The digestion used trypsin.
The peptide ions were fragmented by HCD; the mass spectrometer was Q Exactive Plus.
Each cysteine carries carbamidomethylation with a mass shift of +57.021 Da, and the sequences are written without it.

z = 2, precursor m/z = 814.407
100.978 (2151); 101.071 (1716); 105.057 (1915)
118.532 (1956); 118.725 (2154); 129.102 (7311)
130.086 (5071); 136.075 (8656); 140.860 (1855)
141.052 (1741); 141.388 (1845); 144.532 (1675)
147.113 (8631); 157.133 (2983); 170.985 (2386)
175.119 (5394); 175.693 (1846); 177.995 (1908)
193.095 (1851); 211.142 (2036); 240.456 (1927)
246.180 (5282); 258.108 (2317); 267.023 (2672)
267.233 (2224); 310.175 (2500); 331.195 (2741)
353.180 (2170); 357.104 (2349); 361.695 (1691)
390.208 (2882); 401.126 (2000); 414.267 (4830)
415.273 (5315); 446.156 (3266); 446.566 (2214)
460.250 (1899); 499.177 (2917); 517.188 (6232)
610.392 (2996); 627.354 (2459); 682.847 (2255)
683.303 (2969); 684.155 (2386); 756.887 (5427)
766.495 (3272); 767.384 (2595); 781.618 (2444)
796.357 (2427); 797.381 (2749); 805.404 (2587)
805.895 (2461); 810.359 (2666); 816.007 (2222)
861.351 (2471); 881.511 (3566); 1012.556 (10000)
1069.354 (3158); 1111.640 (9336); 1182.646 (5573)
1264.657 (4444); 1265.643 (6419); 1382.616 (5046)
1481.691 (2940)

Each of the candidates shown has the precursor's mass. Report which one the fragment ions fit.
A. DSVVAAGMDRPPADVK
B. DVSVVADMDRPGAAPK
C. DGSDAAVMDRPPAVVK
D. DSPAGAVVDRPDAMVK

C, DGSDAAVMDRPPAVVK. Count the b and y ions that match: 5 for A, 3 for B, 14 for C and 5 for D.

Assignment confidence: near certain
Assignments:
  129.102 y1-H2O
  130.086 y1-NH3
  147.113 y1
  246.180 y2
  258.108 int. DAA
  357.104 b4-H2O
  446.156 b5
  499.177 b6-H2O
  517.188 b6
  610.392 y6
  627.354 y12 2+
  683.303 b14-NH3 2+
  756.887 y15 2+
  766.495 y7
  805.404 parent-H2O 2+
  805.895 parent-NH3 2+
  881.511 y8
  1012.556 y9
  1111.640 y10
  1182.646 y11
  1382.616 b14
  1481.691 b15